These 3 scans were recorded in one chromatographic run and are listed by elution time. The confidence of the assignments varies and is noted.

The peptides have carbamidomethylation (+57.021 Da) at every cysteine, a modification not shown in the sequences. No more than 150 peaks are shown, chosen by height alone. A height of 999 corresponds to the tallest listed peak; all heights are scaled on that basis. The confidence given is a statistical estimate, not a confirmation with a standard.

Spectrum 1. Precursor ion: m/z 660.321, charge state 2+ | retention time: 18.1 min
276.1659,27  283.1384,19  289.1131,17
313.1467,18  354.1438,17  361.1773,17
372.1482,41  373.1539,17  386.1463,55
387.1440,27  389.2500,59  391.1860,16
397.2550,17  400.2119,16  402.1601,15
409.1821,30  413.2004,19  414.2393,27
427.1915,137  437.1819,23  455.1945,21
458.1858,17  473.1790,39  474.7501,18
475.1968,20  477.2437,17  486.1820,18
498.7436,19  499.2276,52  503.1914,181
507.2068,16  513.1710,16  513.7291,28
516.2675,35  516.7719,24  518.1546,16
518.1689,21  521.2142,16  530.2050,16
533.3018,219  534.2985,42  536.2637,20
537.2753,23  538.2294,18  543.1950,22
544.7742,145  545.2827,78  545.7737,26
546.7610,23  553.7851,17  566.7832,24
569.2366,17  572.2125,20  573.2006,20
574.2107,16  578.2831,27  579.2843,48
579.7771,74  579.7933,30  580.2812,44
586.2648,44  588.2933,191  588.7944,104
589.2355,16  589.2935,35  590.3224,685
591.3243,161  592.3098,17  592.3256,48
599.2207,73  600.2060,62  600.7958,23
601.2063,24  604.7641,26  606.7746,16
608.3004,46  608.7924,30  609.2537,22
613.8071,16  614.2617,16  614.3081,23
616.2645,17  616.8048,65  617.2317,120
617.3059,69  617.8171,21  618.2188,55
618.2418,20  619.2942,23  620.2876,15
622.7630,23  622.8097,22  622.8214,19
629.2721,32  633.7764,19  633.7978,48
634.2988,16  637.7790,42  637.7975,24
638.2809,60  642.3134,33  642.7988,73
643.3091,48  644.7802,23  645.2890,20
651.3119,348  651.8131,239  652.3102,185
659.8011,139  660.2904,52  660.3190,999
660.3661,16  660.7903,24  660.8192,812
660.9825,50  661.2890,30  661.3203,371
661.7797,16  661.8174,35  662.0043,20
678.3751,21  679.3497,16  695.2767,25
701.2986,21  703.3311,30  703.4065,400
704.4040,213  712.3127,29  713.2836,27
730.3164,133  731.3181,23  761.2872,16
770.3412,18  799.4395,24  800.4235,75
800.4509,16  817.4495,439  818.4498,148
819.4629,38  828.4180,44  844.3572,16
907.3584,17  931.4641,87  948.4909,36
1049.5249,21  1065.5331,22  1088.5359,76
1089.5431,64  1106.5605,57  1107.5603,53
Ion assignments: 660.3190 -> parent²⁺, 660.8192 -> parent²⁺ M+1, 590.3224 -> y(6), 817.4495 -> y(8), 703.4065 -> y(7), 661.3203 -> parent²⁺ M+2, 651.3119 -> parent-H2O²⁺, 651.8131 -> parent-H2O²⁺ M+1, 533.3018 -> y(5), 704.4040 -> y(7) M+1, 588.2933 -> y(12)²⁺, 652.3102 -> parent-H2O²⁺ M+2, 503.1914 -> b(6), 591.3243 -> y(6) M+1, 818.4498 -> y(8) M+1, 544.7742 -> y(11)²⁺, 730.3164 -> b(8), 617.2317 -> b(7), 588.7944 -> y(12)²⁺ M+1, 931.4641 -> y(9)-NH3, 800.4235 -> y(8)-NH3, 579.7771 -> y(12)-NH3²⁺, 599.2207 -> b(7)-H2O, 617.3059 -> y(13)²⁺ M+1, 616.8048 -> y(13)²⁺, 600.2060 -> b(7)-NH3, 389.2500 -> y(3), 386.1463 -> internal-GT[Dehydrated]MN, 579.2843 -> y(12)-H2O²⁺, 592.3256 -> y(6) M+2, 580.2812 -> y(12)-NH3²⁺ M+1, 372.1482 -> b(5), 948.4909 -> y(9), 589.2935 -> y(12)²⁺ M+2, 516.2675 -> y(10)²⁺, 661.8174 -> parent²⁺ M+3, 712.3127 -> b(8)-H2O, 276.1659 -> y(2), 713.2836 -> b(8)-NH3, 516.7719 -> y(10)²⁺ M+1, 799.4395 -> y(8)-H2O, 601.2063 -> b(7)-NH3 M+1, 731.3181 -> b(8) M+1, 475.1968 -> a(6), 536.2637 -> y(11)-NH3²⁺, 474.7501 -> y(9)²⁺, 289.1131 -> b(4), 354.1438 -> b(5)-H2O, 373.1539 -> b(5) M+1, 589.2355 -> a(7), 844.3572 -> b(10)
Candidates: {"SGSGT[Dehydrated]MNLGGSLTR": 0.50, "SGS[Dehydrated]GTMNLGGSLTR": 0.35}

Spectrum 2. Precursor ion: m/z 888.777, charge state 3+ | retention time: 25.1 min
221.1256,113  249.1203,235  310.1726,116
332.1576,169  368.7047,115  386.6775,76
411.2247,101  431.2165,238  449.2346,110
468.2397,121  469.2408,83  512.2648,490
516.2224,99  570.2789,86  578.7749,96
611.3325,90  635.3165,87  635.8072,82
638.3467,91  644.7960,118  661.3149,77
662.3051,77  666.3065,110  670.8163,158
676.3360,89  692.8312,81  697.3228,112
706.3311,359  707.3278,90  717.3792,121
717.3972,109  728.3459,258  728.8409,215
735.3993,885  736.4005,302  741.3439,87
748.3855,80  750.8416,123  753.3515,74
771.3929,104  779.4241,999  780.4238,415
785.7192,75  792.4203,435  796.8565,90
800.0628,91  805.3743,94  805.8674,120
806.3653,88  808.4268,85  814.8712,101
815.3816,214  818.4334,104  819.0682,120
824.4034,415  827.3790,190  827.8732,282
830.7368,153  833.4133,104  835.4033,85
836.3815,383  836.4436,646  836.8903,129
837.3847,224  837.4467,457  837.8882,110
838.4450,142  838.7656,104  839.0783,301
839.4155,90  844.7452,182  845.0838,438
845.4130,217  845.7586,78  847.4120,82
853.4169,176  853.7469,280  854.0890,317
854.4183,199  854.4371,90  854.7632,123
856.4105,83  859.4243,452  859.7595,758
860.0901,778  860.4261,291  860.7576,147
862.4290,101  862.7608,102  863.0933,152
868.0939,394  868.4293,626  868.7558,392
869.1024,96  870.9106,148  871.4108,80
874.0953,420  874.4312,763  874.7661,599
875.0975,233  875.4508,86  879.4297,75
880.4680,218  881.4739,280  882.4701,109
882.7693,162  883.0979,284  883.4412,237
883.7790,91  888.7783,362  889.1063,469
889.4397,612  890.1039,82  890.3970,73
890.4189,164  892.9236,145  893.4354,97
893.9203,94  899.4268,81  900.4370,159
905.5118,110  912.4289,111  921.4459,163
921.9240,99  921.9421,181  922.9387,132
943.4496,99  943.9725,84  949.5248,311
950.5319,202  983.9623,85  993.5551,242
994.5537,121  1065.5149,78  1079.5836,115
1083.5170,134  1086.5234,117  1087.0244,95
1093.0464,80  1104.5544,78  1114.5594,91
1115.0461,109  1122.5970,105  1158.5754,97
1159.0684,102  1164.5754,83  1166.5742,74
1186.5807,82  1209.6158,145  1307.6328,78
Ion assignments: 779.4241 -> y(7), 889.4397 -> parent³⁺ M+2, 512.2648 -> y(4), 889.1063 -> parent³⁺ M+1, 780.4238 -> y(7) M+1, 836.3815 -> b(15)²⁺, 888.7783 -> parent³⁺, 883.0979 -> parent-H2O³⁺ M+1, 827.8732 -> b(15)-NH3²⁺, 728.3459 -> b(13)²⁺, 993.5551 -> y(9), 249.1203 -> b(2), 837.3847 -> b(15)²⁺ M+2, 880.4680 -> y(8), 728.8409 -> b(13)²⁺ M+1, 827.3790 -> b(15)-H2O²⁺, 332.1576 -> b(3)-H2O, 882.7693 -> parent-H2O³⁺, 892.9236 -> b(16)²⁺, 1209.6158 -> y(11), 836.8903 -> b(15)²⁺ M+1, 994.5537 -> y(9) M+1, 310.1726 -> y(2), 221.1256 -> a(2), 449.2346 -> b(4), 837.8882 -> b(15)²⁺ M+3, 1122.5970 -> y(10), 411.2247 -> y(3), 943.4496 -> b(17)²⁺, 578.7749 -> b(10)²⁺, 611.3325 -> y(5), 635.3165 -> b(11)²⁺, 692.8312 -> b(12)²⁺
Candidates: {"TFTVTEKPEVIDASELTPAVTTYK with an aluminium ion in place of three protons (+23.958 Da); the site is not settled": 0.90}

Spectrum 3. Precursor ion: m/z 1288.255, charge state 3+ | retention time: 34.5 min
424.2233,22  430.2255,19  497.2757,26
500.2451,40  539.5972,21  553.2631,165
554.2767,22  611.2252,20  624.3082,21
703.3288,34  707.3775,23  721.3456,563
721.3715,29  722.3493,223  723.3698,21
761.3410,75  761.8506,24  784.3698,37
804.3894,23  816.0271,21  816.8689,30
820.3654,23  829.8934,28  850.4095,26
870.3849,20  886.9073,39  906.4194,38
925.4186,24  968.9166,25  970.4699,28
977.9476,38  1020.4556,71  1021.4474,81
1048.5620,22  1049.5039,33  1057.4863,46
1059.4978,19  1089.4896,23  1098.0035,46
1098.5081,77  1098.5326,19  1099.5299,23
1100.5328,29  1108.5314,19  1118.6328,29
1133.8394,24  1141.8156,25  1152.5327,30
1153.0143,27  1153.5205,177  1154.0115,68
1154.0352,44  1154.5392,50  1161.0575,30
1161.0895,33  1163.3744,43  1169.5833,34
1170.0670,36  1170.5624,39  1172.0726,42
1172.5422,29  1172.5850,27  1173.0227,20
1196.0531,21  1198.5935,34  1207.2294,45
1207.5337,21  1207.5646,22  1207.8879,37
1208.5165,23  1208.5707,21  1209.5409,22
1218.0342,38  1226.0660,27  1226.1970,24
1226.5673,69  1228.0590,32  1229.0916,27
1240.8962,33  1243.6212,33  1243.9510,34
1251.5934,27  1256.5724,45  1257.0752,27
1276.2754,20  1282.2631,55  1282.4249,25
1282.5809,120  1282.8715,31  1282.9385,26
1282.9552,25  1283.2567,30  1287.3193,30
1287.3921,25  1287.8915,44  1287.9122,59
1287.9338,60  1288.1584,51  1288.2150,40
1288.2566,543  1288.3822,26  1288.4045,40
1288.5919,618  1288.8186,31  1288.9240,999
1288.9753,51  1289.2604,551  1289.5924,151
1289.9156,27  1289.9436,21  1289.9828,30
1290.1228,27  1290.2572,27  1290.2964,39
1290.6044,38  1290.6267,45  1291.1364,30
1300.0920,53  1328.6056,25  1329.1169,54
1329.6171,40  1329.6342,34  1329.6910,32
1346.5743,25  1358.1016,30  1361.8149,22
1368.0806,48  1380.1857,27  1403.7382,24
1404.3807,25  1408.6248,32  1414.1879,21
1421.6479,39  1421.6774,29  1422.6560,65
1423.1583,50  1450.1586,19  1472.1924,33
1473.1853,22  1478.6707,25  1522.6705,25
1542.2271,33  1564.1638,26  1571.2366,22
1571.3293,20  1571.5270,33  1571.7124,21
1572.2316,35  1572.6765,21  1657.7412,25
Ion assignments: 1288.9240 -> parent³⁺ M+2, 1288.5919 -> parent³⁺ M+1, 721.3456 -> y(6), 1289.2604 -> parent³⁺ M+3, 1288.2566 -> parent³⁺, 722.3493 -> y(6) M+1, 553.2631 -> y(4), 1282.5809 -> parent-NH3³⁺, 1021.4474 -> y(9), 1098.5081 -> b(19)-NH3²⁺, 761.3410 -> y(12)²⁺, 1226.5673 -> y(20)²⁺, 1282.2631 -> parent-H2O³⁺, 1329.1169 -> b(22)²⁺ M+1, 1300.0920 -> y(21)²⁺, 1057.4863 -> b(18)²⁺, 1098.0035 -> b(19)-H2O²⁺, 1329.6171 -> b(22)²⁺ M+2, 1421.6479 -> b(23)²⁺, 906.4194 -> y(8), 1218.0342 -> y(20)-NH3²⁺, 703.3288 -> y(6)-H2O, 816.8689 -> y(13)-H2O²⁺, 1153.0143 -> y(19)²⁺, 1328.6056 -> b(22)²⁺, 804.3894 -> b(7), 424.2233 -> y(3), 624.3082 -> y(5), 1571.7124 -> b(26)²⁺, 1207.5337 -> y(10), 430.2255 -> b(4)
Candidates: {"DKVSLTCMITDFFPEDITVEWQWN[Deamidated]GQPAENYK": 0.85}

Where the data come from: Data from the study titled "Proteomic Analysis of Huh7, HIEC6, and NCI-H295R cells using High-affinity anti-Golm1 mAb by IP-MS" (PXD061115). Species of origin: Homo sapiens. Experimental condition: strain: NCI-H295R; treatment: control IgG pull-down; extract: immunoprecipitation. The proteins underwent trypsin digestion. The experiment used Bruker Daltonics timsTOF series as its mass spectrometer.